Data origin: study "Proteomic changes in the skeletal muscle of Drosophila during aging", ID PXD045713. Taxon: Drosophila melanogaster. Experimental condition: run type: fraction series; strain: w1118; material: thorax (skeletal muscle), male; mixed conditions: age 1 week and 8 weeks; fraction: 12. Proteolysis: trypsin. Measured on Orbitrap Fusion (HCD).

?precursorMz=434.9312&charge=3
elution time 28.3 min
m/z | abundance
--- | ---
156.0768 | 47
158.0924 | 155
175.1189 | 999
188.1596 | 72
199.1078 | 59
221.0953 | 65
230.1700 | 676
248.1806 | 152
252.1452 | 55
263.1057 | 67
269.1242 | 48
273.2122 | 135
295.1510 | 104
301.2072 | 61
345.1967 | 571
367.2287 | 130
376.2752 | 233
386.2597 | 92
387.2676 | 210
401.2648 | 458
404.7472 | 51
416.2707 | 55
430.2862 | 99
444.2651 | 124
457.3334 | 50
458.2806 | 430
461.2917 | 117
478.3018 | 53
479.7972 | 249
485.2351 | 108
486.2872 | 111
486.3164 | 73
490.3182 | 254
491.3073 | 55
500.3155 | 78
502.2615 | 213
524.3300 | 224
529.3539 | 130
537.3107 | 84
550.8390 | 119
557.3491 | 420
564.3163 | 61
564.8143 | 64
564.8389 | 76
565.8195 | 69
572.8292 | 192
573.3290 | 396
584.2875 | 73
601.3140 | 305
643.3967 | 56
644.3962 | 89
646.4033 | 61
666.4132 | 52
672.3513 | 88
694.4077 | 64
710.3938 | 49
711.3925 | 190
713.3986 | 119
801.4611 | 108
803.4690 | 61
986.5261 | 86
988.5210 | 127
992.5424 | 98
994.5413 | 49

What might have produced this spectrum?
1) (+229.16)-DVK(+229.16)PTER: strong, 95%

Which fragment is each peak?
158.0924 (y1-NH3); 175.1189 (y1); 230.1700 (cleaved tag); 345.1967 (b1); 401.2648 (b3²⁺); 416.2707 (a2); 444.2651 (b2); 479.7972 (y6²⁺); 485.2351 (y4-NH3); 491.3073 (b5-H2O²⁺); 500.3155 (b5²⁺); 502.2615 (y4); 564.8389 (b6²⁺)